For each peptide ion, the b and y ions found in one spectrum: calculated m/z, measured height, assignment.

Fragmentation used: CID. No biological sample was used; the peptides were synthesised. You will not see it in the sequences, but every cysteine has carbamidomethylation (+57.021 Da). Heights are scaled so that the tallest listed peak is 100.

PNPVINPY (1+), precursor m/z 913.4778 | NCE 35
279.13 4 y2
309.16 4 b3
393.18 5 y3
408.22 22 b4
506.26 2 y4
521.31 41 b5
635.35 100 b6
702.38 58 y6
732.40 13 b7

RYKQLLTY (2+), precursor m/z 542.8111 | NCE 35
182.08 24 y1
283.13 54 y2
320.17 4 b2
345.21 6 b5^2
396.21 15 y3
401.75 15 b6^2
448.27 15 b3
452.27 31 b7^2
509.30 1 y4
576.33 17 b4
637.36 3 y5
689.41 31 b5
765.45 1 y6
802.49 100 b6
903.54 14 b7

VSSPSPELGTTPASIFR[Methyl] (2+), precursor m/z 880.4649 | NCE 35
336.20 3 y2
449.29 2 y3
458.22 2 b5
536.32 3 y4
651.86 34 y12^2
684.32 3 b7
695.37 4 y13^2
704.41 34 y6
743.90 100 y14^2
787.41 57 y15^2
797.40 10 b8
805.46 19 y7
830.93 4 y16^2
854.43 3 b9
906.50 11 y8
955.47 4 b10
963.53 55 y9
1056.52 7 b11
1076.61 19 y10
1205.65 2 y11
1224.61 1 b13
1302.71 34 y12
1389.74 4 y13
1424.73 1 b15
1486.79 2 y14
1571.80 1 b16

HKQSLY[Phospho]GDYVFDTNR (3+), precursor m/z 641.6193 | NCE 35
197.61 1 b3^2
266.16 2 b2
289.16 2 y2
297.67 2 b5^2
326.66 6 y5^2
376.19 3 y6^2
390.21 20 y3
394.22 2 b3
419.19 6 b6^2
447.70 2 b7^2
457.72 10 y7^2
481.25 2 b4
505.24 60 y4
515.24 4 y8^2
543.75 8 y9^2
586.74 70 b9^2
594.34 7 b5
636.28 17 b10^2
652.30 100 y5
665.26 1 y10^2
709.81 21 b11^2
721.80 4 y11^2
751.37 33 y6
765.32 1 y12^2
767.32 10 b12^2
817.85 4 b13^2
829.35 4 y13^2
837.37 6 b6
874.87 3 b14^2
893.40 3 y14^2
894.39 3 b7
914.44 10 y7
1009.41 5 b8
1029.46 2 y8
1086.49 3 y9
1172.48 5 b9
1271.55 2 b10
1329.51 1 y10

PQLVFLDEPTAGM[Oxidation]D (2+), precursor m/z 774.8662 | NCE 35
226.12 2 b2
281.08 1 y2
338.10 9 y3
339.20 10 b3
409.14 5 y4
438.27 28 b4
510.19 3 y5
585.34 26 b5
607.24 100 y6
698.42 44 b6
736.28 39 y7
813.45 44 b7
851.31 39 y8
942.49 97 b8
964.39 33 y9
1039.55 2 b9
1111.46 46 y10
1140.59 10 b10
1210.53 3 y11
1211.63 24 b11
1268.65 3 b12

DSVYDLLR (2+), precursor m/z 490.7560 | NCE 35
175.12 8 y1
203.07 8 b2
288.20 8 y2
302.13 13 b3
340.19 1 y5^2
389.73 12 y6^2
401.29 7 y3
465.20 8 b4
516.31 23 y4
580.22 3 b5
679.38 100 y5
693.31 3 b6
778.45 23 y6
806.39 5 b7

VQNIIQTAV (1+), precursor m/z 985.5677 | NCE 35
342.18 2 b3
418.23 2 y4
455.26 7 b4
531.31 3 y5
568.35 14 b5
696.40 14 b6
758.44 2 y7
797.45 24 b7
868.49 100 b8
886.50 1 y8

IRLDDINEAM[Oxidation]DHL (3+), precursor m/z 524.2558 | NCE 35
269.16 8 y2
301.63 12 y5^2
307.17 8 b5^2
363.71 28 b6^2
366.16 12 y6^2
384.19 20 y3
420.73 44 b7^2
423.18 80 y7^2
479.72 40 y8^2
485.25 100 b8^2
498.30 40 b4
531.22 52 y4
594.29 16 b10^2
602.26 88 y5
613.33 48 b5
651.29 8 y11^2
720.33 56 b12^2
726.41 72 b6
729.34 8 y12^2
731.30 36 y6
840.46 16 b7
845.35 32 y7

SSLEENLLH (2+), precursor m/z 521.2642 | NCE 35
156.08 4 y1
175.07 7 b2
269.16 9 y2
288.16 6 b3
382.24 10 y3
417.20 18 b4
434.23 100 y7^2
477.75 9 y8^2
496.29 23 y4
546.24 7 b5
625.33 58 y5
660.28 3 b6
754.37 67 y6
773.37 4 b7
867.46 30 y7
886.45 3 b8

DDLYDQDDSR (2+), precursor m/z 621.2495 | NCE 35
231.06 4 b2
262.15 13 y2
344.15 44 b3
377.18 8 y3
449.68 5 y7^2
492.20 22 y4
506.22 37 y8^2
507.21 27 b4
735.29 100 y6
750.29 9 b6
865.32 3 b7
898.35 75 y7
980.35 7 b8
1011.44 7 y8
1067.38 2 b9